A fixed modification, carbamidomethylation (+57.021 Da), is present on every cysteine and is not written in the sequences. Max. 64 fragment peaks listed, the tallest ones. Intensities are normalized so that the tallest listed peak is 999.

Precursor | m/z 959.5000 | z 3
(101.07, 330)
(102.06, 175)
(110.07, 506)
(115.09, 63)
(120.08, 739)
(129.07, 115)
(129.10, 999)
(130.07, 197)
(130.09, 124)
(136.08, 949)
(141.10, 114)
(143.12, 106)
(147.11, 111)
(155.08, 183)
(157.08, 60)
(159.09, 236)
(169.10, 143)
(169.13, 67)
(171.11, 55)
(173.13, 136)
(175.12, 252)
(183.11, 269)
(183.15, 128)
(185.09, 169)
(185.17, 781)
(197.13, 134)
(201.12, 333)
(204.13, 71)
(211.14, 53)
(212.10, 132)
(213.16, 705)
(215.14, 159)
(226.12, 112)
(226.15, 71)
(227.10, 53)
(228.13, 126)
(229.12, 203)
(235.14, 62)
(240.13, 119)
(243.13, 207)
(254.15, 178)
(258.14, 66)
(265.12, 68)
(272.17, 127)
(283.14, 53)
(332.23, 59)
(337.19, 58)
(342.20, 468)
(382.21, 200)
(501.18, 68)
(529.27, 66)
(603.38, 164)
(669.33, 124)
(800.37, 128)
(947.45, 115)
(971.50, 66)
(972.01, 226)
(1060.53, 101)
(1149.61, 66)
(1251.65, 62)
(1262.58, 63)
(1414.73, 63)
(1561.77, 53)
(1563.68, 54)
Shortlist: {"VLEVYTTQPGVQFYTGN[+0.9840]FLDGTLKGK": 0.85}
Molecular formula: C133H202N30O41; Precursor error: +4.8 ppm; Intensity explained: 54%; Bonds covered: 10 of 25; Organism: Homo sapiens; Residues whose order the peaks leave open: V1-L2, V4-Q8, P9-Q12, T15-D20, G21-L23
Fragment ions: 101.07 -> Q immonium, 102.06 -> E immonium, 120.08 -> F immonium, 129.10 -> y1-H2O, 130.09 -> y1-NH3, 136.08 -> Y immonium, 147.11 -> y1, 185.17 -> a2, 204.13 -> y2, 213.16 -> b2, 254.15 -> int(PGV), 283.14 -> int(QPG), 332.23 -> y3, 342.20 -> b3, 382.21 -> int(QPGV), 529.27 -> int(PGVQF), 603.38 -> y6, 972.01 -> y18++, 1251.65 -> y12, 1414.73 -> y13, 1561.77 -> y14

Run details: The sample is from Homo sapiens. Conditions of this sample: material: peripheral blood mononuclear cells; treatment: untreated control; extract: cytoplasmic proteins; method: LC-MS/MS, Q Exactive. The enzyme used for digestion was trypsin. The peptide ions were fragmented by HCD.